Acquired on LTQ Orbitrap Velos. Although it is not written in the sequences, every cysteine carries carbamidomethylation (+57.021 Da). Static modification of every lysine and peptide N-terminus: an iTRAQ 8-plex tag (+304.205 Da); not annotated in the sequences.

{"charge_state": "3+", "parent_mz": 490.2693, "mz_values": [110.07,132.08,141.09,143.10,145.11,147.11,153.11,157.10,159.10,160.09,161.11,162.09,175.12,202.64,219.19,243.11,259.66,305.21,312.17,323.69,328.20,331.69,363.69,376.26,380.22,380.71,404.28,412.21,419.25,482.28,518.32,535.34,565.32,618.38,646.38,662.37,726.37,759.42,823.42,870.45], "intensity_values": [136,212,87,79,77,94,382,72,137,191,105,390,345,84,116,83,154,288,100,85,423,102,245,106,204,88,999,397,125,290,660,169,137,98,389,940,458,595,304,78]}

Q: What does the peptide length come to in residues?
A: The peptide has 10 residues.

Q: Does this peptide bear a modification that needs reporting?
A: Yes: oxidation on M6.

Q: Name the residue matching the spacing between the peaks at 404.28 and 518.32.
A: The peaks are 114.04 apart, matching asparagine (N) with residue mass 114.04.

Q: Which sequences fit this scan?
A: VNQPPM[Oxidation]GLHR
Certainty: fairly high, 85%
Also possible: VNQPP[Oxidation]MGLHR [very low, 15%]
Positional isomers that this scan does not fully resolve.

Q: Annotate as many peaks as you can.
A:
ion	m/z
y1	175.12
y2	312.17
y4	482.28
y6	726.37
y6(2+)	363.69
y7	823.42
y7(2+)	412.21
b1	404.28
b2	518.32
b3	646.38
y5-64	565.32
y6-64	662.37
y6-64(2+)	331.69
y7-64	759.42
y7-64(2+)	380.22
a3	618.38
int. NQ	243.11
immonium H	110.07
whole tag	305.21

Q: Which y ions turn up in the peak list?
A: y1, y2, y4, y6 and y7.